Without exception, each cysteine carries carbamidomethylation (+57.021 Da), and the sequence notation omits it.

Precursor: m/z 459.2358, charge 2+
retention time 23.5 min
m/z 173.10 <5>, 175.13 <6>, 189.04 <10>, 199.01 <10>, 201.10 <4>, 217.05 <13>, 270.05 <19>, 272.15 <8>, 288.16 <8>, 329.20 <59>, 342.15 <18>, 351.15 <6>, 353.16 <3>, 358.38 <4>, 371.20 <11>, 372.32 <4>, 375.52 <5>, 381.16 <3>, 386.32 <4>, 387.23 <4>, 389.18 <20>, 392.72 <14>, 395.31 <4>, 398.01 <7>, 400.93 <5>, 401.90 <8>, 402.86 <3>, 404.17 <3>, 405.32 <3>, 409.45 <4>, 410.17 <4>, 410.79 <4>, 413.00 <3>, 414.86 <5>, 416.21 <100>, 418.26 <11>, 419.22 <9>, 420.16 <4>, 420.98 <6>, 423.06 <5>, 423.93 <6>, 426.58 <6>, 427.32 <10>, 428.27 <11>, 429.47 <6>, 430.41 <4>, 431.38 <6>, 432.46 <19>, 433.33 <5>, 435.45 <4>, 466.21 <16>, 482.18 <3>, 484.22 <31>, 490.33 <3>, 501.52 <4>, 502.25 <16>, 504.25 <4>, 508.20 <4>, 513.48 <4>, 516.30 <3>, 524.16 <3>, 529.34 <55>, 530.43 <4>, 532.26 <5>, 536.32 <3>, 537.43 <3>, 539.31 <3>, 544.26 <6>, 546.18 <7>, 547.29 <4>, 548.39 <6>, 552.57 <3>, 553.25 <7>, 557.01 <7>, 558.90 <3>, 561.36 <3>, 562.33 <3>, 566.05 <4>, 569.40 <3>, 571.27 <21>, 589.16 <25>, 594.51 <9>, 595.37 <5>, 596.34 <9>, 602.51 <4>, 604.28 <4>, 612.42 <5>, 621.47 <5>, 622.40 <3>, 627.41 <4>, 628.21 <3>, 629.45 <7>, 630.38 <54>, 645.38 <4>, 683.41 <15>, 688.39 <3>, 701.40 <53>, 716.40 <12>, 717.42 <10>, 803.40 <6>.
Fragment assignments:
  175.13 y1
  272.15 y2
  329.20 y3
  416.21 y4
  529.34 y5
  630.38 y6
  701.40 y7
  217.05 b2
  288.16 b3
  389.18 b4
  502.25 b5
  589.16 b6
  683.41 y7-H2O
  199.01 b2-H2O
  270.05 b3-H2O
  371.20 b4-H2O
  484.22 b5-H2O
  571.27 b6-H2O
  189.04 a2
  372.32 b4-H2O M+1
  530.43 y5 M+1
Top hit: DTATLSGPR
Est. probability: 99%
Mods: none
Chemical formula: C37H64N12O15
Mass error: -4.7 ppm
Share of listed intensity explained: 55%
Observed mass: 916.457 Da
Order not fixed by the main ion series: D1-T2

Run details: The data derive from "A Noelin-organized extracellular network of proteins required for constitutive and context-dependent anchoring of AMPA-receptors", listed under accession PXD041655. Species in the dataset: Mus musculus and Rattus norvegicus. Sample details: method: Orbitrap Elite, nanoLC-MS/MS, CID top-10, positive; genotype: wild type; treatment: affinity purification with anti-His-tag antibody. The proteins underwent trypsin digestion. Precursors were fragmented using CID. Fragment masses are of low resolution, good to about 0.5 m/z.